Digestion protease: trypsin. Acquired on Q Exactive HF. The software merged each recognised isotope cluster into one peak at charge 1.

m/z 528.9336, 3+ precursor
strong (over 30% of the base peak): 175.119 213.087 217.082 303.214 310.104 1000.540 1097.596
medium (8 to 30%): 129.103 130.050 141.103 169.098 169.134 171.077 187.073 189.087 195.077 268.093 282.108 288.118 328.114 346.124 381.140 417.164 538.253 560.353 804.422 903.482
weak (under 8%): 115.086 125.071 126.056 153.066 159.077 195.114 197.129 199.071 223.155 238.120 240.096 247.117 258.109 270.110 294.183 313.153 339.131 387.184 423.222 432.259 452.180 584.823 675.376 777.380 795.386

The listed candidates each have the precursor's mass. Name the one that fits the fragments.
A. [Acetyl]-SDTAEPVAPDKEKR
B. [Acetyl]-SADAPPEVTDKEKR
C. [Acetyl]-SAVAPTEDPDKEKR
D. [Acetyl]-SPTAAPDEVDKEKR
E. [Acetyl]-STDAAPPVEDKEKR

Candidate E, [Acetyl]-STDAAPPVEDKEKR. The matched b and y ions number 9 for A, 6 for B, 6 for C, 7 for D and 13 for E.

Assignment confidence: near certain, 99%
Annotated peaks: y8 1000.540, y9 1097.596, y2 303.214, internal TD 217.082, y1 175.119, b2-18 213.087, b3-18 328.114, b3 346.124, internal AP-28 141.103, internal TDA 288.118, y6 804.422, y4 560.353, internal DA 187.073, b4 417.164, b1 130.050, internal PPVED 538.253, internal AP 169.098, internal PV-28 169.134, internal TD-28 189.087, y7 903.482, y5 675.376, y3 432.259, internal TD-18 199.071, internal DA-28 159.077, internal TDA-18 270.110, internal PPVE 423.222, internal PPV 294.183, internal DAA 258.109, y10^2 584.823, internal PV 197.129, internal PP 195.114